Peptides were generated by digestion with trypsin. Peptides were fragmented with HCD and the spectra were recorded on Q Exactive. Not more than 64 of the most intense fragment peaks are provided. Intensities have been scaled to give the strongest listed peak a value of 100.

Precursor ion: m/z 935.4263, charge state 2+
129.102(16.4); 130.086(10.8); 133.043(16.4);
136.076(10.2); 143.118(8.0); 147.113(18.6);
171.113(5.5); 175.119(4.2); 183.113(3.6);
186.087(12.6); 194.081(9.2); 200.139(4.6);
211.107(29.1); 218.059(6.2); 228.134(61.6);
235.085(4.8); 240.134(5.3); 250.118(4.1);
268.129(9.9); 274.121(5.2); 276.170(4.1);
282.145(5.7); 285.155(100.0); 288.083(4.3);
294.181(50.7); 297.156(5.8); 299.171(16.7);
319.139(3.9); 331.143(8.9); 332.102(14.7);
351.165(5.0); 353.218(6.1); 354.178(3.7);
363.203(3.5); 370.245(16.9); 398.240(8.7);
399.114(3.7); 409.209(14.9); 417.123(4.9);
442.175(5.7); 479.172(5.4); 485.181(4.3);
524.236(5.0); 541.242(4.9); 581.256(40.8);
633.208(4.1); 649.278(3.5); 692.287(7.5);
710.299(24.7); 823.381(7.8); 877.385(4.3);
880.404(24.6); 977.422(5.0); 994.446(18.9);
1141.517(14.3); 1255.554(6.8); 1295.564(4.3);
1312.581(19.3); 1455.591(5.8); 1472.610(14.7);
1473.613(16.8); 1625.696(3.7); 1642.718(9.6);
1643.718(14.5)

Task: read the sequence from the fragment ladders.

Given a precursor m/z of 935.4263 and a charge of 2+, the neutral mass equals 1868.838 Da.

Series: y; read from: C-terminus; start: water plus a proton (19.018):
y1 147.113: +128.095 = K
y2 294.181: +147.068 = F
y3 409.209: +115.028 = D
y4 524.236: +115.027 = D
y5 581.256: +57.020 = G
y6 710.299: +129.043 = E
y7 823.381: +113.082 = L/I
y8 880.404: +57.023 = G
y9 994.446: +114.042 = N
y10 1141.517: +147.071 = F
y11 1255.554: +114.037 = N
y12 1312.581: +57.027 = G
y13 1472.610: +160.029 = C(+57.02)
y15 1642.718: +170.108 = a gap consistent with A + V, or G + L/I
Final y -> MH+: 227.13 = a gap consistent with A + R, or L/I + N, or Q + V

Here is the b series, read from the N-terminus and starting from a proton (1.007):
b2 228.134: +227.127 = a gap consistent with A + R, or L/I + N, or Q + V
b3 285.155: +57.021 = G
b4 398.240: +113.085 = L/I

What the steps support is <gap 227.127>GLC[+57.0215]GNFNGLEGDDFK; they leave the rest open. Leu and Ile weigh the same, so both are written L.

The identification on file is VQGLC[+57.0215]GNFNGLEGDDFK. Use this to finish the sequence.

227.127: VQ, 227.127 by calculation
Calculated mass 1868.836 Da; observed 1868.838 Da.

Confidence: 99%
Assigned peaks:
147.113: y(1)
294.181: y(2)
409.209: y(3)
524.236: y(4)
581.256: y(5)
710.299: y(6)
823.381: y(7)
880.404: y(8)
994.446: y(9)
1141.517: y(10)
1255.554: y(11)
1312.581: y(12)
1472.610: y(13)
1642.718: y(15)
228.134: b(2)
285.155: b(3)
398.240: b(4)
129.102: y(1)-H2O
130.086: y(1)-NH3
276.170: y(2)-H2O
692.287: y(6)-H2O
977.422: y(9)-NH3
1295.564: y(12)-NH3
1455.591: y(13)-NH3
1625.696: y(15)-NH3
877.385: y(16)-NH3(2+)
211.107: b(2)-NH3
268.129: b(3)-NH3
541.242: b(5)-NH3
200.139: a(2)
370.245: a(4)
143.118: int GL-CO
171.113: int GL
186.087: int QG
218.059: int C[+57.0215]G
274.121: int LC[+57.0215]
288.083: int GDD
299.171: int QGL
319.139: int GNF
331.143: int GLC[+57.0215]
332.102: int C[+57.0215]GN
417.123: int EGDD
479.172: int C[+57.0215]GNF
133.043: imm(C(cam))
1473.613: y(13) 13C
1643.718: y(15) 13C